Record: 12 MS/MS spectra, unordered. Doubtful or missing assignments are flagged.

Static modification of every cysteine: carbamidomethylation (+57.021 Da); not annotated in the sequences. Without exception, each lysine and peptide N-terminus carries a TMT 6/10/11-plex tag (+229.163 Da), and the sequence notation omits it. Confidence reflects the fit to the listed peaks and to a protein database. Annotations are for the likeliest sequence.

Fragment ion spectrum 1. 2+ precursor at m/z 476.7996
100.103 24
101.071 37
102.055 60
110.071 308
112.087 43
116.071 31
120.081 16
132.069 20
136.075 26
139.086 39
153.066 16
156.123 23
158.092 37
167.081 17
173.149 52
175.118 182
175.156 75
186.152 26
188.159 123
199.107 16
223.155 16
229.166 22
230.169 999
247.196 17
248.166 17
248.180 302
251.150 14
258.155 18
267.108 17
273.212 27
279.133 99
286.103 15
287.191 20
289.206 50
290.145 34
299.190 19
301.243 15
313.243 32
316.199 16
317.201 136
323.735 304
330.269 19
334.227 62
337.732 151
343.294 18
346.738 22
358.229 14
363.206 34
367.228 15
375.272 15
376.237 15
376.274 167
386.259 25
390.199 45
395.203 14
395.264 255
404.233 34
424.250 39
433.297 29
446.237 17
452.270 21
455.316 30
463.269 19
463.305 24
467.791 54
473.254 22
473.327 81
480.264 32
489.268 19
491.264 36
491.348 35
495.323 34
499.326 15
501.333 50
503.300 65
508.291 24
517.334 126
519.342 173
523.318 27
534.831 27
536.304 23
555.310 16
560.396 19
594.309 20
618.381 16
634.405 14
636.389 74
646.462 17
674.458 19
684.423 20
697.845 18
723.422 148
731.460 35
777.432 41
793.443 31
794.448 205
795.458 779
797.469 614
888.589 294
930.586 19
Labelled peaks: nothing assigned
Rank 1: unknown
Precursor neutral mass: 951.585 Da

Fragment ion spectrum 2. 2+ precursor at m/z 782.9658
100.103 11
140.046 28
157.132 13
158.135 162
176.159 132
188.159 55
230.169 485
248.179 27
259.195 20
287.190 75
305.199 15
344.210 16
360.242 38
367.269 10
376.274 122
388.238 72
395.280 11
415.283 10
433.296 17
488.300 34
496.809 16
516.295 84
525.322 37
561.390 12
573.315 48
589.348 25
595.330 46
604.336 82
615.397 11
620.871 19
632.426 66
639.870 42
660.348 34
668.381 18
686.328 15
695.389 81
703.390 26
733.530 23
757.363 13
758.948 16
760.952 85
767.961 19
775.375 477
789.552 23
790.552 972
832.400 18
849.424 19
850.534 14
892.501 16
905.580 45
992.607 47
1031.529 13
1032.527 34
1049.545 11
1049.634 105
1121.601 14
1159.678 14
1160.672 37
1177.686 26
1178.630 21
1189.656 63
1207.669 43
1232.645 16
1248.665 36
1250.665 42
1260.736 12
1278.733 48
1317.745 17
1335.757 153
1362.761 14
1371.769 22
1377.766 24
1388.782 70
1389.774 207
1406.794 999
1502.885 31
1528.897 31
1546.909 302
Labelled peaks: y1 = 376.274 | y2 = 733.530 | y3 = 790.552 | y4 = 905.580 | y5 = 992.607 | y5²⁺ = 496.809 | b3 = 573.315 | b4 = 660.348 | b5 = 775.375 | b6 = 832.400 | b7 = 1189.656 | b7²⁺ = 595.330 | y5-NH3²⁺ = 488.300 | b5-H2O = 757.363 | intact tag = 230.169
Rank 1: VDESDGKK, probability 30%
Precursor neutral mass: 1563.917 Da

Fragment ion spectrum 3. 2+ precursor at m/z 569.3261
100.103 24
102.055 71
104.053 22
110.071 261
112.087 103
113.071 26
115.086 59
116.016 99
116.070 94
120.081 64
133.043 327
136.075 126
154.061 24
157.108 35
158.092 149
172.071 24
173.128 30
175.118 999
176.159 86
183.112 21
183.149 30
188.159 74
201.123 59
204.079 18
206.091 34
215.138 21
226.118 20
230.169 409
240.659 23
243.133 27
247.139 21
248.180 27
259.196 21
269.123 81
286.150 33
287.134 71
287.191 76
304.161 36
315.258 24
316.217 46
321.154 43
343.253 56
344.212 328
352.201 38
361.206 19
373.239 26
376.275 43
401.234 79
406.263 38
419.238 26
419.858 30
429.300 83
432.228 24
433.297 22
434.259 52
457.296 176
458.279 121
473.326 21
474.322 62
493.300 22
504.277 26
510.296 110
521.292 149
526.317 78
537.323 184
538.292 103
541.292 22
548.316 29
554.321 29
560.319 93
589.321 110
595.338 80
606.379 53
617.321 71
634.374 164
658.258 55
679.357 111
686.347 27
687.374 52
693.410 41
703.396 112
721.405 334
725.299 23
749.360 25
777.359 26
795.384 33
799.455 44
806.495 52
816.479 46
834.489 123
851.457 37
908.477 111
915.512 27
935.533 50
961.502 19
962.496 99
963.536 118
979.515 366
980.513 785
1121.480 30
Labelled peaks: y1 = 175.118 | y2 = 304.161 | y4 = 504.277 | y7 = 851.457 | b1 = 287.191 | b2 = 434.259 | b3 = 521.292 | b4 = 634.374 | b5 = 721.405 | b6 = 834.489 | b7 = 963.536 | y1-H2O = 157.108 | y1-NH3 = 158.092 | y2-H2O = 286.150 | y2-NH3 = 287.134 | b5-H2O = 703.396 | b6-H2O = 816.479 | a1 = 259.196 | a2 = 406.263 | a3 = 493.300 | a4 = 606.379 | a5 = 693.410 | a6 = 806.495 | a7 = 935.533 | prec-H2O²⁺ = 560.319 | E immonium = 102.055 | R-NH3 immonium = 112.087 | F immonium = 120.081 | intact tag = 230.169
Rank 1: GFSLSLER, probability 95%
Protein match: HEAT repeat-containing protein 6 (NEMVEDRAFT_v1g104656, A7S4Q3)
Precursor neutral mass: 1136.638 Da

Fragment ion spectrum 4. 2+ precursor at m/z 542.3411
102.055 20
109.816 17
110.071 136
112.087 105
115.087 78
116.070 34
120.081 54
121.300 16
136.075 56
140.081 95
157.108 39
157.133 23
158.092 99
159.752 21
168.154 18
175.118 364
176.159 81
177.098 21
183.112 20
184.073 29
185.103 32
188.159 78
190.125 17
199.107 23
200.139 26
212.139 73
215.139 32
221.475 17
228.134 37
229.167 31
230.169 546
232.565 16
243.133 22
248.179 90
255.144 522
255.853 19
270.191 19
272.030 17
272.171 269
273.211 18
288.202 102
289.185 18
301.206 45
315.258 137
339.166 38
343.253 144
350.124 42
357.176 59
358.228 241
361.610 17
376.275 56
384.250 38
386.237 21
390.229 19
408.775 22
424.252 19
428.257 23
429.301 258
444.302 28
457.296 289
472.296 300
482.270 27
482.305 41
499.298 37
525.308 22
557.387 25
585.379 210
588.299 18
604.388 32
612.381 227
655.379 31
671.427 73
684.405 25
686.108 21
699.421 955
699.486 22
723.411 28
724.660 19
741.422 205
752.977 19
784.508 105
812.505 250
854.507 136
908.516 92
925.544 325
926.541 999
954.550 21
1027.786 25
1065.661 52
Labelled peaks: y1 = 175.118 | y2 = 272.171 | y4 = 499.298 | y5 = 612.381 | y6 = 741.422 | b1 = 343.253 | b2 = 472.296 | b3 = 585.379 | b4 = 699.421 | b5 = 812.505 | y1-H2O = 157.108 | y1-NH3 = 158.092 | y2-NH3 = 255.144 | y4-NH3 = 482.270 | y6-H2O = 723.411 | a1 = 315.258 | a2 = 444.302 | a3 = 557.387 | a4 = 671.427 | a5 = 784.508 | int. IN-CO = 200.139 | int. EI-CO = 215.139 | int. IN = 228.134 | int. EI = 243.133 | int. EIN-H2O = 339.166 | int. EIN = 357.176 | E immonium = 102.055 | R-NH3 immonium = 112.087 | intact tag = 230.169
Rank 1: IEINIPR, probability 90%
Protein match: Protein pelota homolog (NEMVEDRAFT_v1g169895, A7SF30)
Precursor neutral mass: 1082.668 Da

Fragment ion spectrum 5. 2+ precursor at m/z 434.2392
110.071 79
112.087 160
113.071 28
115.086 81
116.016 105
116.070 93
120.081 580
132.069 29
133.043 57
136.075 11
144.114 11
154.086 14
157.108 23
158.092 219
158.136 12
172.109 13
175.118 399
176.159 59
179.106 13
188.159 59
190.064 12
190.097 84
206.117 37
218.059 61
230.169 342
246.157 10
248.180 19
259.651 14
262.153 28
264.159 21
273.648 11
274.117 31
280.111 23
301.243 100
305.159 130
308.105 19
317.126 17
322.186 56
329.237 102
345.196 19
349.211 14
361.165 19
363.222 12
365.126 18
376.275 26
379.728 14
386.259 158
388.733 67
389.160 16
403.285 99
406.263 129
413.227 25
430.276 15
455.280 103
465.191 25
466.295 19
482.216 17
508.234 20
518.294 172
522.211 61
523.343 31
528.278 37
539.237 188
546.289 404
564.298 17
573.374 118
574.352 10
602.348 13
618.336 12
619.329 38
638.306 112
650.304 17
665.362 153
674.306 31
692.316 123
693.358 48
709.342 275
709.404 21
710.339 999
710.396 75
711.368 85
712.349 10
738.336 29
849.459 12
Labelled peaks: nothing assigned
Rank 1: not identified
Precursor neutral mass: 866.464 Da

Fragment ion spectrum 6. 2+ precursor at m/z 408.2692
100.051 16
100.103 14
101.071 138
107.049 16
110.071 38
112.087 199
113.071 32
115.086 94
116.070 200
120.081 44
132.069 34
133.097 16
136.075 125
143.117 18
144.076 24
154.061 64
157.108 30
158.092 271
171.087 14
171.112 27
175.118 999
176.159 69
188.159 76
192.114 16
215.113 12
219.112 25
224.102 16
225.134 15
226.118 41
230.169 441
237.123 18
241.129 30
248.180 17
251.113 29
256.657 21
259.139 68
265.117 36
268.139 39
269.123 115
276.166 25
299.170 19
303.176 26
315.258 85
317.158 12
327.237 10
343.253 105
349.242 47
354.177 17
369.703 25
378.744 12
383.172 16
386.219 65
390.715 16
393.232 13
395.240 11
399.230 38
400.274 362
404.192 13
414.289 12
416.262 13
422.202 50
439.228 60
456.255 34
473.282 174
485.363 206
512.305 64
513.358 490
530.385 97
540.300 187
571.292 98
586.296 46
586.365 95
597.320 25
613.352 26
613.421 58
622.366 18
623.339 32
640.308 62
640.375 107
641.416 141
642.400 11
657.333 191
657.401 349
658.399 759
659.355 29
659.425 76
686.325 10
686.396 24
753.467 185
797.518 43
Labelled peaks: nothing assigned
Rank 1: unidentified
Precursor neutral mass: 814.524 Da

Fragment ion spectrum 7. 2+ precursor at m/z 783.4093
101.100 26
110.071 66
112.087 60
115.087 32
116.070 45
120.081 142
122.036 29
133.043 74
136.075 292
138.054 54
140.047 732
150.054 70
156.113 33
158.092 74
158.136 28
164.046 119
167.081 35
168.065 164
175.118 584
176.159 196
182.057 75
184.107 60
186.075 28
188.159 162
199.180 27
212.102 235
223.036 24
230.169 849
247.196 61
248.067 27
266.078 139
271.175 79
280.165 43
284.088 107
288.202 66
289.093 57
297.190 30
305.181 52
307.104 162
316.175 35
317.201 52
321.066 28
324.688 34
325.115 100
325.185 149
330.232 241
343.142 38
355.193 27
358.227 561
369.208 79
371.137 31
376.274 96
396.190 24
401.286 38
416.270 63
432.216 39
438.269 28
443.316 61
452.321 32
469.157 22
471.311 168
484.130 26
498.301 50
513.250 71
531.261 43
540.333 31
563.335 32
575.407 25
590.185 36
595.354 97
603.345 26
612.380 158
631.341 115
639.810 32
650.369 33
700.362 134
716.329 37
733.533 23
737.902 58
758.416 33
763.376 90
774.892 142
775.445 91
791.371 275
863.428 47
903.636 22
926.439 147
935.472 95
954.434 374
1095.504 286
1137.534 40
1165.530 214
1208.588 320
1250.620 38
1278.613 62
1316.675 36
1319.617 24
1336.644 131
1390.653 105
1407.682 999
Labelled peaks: nothing assigned
Rank 1: no reliable match
Precursor neutral mass: 1564.804 Da

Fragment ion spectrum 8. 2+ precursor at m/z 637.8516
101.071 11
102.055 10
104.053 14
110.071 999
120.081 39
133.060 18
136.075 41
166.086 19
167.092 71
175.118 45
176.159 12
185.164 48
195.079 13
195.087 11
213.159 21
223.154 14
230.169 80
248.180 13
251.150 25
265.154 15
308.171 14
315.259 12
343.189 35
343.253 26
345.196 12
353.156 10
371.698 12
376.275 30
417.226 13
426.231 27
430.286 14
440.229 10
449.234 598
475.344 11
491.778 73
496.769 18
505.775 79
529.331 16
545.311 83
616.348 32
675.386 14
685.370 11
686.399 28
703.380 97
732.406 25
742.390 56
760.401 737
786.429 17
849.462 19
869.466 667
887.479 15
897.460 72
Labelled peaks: nothing assigned
Rank 1: unassigned
Precursor neutral mass: 1273.689 Da

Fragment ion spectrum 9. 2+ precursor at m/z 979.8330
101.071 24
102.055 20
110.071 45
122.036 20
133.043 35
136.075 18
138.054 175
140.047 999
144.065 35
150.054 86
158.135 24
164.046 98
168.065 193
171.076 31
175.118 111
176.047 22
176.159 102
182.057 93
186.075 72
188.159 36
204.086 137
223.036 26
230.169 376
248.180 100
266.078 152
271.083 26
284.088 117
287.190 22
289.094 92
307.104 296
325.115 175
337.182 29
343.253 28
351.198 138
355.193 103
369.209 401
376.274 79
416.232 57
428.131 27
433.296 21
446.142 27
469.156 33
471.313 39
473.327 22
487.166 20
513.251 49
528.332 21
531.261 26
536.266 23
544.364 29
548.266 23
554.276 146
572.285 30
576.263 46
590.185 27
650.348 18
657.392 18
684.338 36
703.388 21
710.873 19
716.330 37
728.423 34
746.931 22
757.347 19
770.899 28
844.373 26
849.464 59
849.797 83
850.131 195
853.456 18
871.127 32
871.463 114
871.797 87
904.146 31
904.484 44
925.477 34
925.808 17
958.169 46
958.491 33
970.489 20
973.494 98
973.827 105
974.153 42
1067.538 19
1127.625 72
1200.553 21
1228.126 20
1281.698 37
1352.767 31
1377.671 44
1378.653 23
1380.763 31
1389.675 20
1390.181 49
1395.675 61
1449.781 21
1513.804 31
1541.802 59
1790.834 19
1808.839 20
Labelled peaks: nothing assigned
Rank 1: unassigned
Precursor neutral mass: 1957.651 Da

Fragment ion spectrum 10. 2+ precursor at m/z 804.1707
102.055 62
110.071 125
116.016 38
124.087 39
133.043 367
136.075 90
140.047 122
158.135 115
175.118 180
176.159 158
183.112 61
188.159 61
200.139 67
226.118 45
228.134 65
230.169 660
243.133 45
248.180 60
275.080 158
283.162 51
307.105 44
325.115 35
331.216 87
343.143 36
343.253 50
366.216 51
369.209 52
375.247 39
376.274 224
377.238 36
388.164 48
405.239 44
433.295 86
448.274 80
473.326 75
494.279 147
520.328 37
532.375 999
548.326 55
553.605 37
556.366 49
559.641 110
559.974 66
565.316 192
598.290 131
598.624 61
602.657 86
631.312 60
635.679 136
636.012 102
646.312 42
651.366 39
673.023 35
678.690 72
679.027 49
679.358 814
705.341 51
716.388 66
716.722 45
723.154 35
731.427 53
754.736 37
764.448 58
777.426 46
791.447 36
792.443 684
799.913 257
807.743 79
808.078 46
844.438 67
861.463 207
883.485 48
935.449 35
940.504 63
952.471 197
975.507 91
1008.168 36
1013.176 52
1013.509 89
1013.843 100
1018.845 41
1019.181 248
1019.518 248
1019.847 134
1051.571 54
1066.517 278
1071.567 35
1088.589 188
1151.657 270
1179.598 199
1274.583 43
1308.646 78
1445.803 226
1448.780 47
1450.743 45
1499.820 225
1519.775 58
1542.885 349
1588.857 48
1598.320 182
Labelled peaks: nothing assigned
Rank 1: unidentified
Precursor neutral mass: 1606.327 Da

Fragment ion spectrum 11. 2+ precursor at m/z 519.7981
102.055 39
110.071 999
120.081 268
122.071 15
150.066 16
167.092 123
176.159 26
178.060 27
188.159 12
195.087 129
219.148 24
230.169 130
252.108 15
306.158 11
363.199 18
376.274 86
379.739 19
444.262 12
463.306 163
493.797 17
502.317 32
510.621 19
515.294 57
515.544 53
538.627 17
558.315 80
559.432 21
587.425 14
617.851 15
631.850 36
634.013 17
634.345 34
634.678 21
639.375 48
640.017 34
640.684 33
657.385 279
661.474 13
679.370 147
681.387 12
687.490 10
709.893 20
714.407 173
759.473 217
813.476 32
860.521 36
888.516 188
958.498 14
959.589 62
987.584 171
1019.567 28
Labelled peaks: nothing assigned
Rank 1: not identified
Precursor neutral mass: 1037.582 Da

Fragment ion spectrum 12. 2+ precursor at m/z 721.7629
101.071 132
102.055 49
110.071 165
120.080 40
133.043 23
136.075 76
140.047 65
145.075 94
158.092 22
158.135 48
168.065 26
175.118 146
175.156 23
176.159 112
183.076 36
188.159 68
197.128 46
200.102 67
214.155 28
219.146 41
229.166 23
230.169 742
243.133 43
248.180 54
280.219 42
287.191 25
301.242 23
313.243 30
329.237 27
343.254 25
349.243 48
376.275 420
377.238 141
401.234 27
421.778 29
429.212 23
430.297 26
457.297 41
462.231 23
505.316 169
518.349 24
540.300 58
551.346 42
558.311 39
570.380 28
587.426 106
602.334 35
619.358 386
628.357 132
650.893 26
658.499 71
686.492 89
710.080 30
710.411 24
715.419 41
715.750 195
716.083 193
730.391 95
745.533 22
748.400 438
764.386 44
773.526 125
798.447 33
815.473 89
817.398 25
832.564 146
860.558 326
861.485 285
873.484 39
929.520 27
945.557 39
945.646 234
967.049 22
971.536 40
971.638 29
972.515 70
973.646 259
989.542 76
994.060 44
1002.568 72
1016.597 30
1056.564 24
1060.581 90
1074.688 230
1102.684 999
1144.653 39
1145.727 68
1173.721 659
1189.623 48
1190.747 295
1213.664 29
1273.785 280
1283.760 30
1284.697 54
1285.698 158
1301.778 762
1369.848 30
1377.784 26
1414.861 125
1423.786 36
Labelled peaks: nothing assigned
Rank 1: no confident match
Precursor neutral mass: 1441.511 Da

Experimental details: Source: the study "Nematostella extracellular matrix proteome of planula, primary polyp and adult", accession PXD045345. Biological source: Nematostella vectensis. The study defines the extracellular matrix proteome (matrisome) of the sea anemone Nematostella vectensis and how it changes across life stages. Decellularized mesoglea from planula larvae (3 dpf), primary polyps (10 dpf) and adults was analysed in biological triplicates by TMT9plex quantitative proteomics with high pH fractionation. The proteins had been digested by trypsin. The instrument was Q Exactive.